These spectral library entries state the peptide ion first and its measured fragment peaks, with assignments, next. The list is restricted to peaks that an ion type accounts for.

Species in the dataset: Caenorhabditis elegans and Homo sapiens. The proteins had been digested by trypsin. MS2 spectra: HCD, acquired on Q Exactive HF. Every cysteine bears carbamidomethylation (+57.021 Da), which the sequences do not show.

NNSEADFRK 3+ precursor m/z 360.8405
84.045 10 Imm-E-H2O
84.081 35 Imm-K-NH3
87.056 45 a1
88.040 22 Imm-D
102.056 13 Imm-E
120.081 42 Imm-F
129.103 25 y1-H2O
130.087 23 y1-NH3
147.113 59 y1
212.066 14 b2-NH3
225.645 100 y3++
283.160 12 y4++
318.677 37 y5++
374.193 42 y6-H2O++
450.283 37 y3
565.310 18 y4
636.347 17 y5
Chance of being right: 0.98